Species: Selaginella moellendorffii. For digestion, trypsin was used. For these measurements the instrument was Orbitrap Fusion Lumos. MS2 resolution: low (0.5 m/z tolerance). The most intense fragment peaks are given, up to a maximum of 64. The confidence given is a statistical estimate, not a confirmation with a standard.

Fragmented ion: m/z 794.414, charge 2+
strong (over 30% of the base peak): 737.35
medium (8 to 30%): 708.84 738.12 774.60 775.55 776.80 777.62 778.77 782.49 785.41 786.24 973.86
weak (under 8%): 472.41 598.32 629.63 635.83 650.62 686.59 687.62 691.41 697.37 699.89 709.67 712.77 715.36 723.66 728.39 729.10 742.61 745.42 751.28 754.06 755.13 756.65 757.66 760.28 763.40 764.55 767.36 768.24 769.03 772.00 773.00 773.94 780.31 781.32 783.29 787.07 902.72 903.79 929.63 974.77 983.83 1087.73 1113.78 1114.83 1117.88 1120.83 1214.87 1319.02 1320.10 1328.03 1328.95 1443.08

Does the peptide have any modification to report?
None.

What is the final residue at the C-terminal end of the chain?
Residue: lysine (K).

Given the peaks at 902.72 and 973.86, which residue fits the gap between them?
That is a gap of 71.14, so it matches alanine (A) (residue mass 71.04).

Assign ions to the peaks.
m/z 774.60: y7
m/z 902.72: y8
m/z 973.86: y9
m/z 1120.83: y10
m/z 1319.02: y12
m/z 708.84: y13^2
m/z 737.35: y14^2
m/z 686.59: b7
m/z 1113.78: b11
m/z 1214.87: b12
m/z 1328.03: b13
m/z 756.65: y7-18
m/z 785.41: parent-18^2
m/z 687.62: b7+i
m/z 903.79: y8+i
m/z 1114.83: b11+i

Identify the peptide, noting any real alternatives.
{"DGPPTFAKPAMTINK": "99%"}

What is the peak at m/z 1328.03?
Ion b13 is the peak at m/z 1328.03: the first 13 residues (DGPPTFAKPAMTI), charge 1+.

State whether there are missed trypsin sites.
None were missed.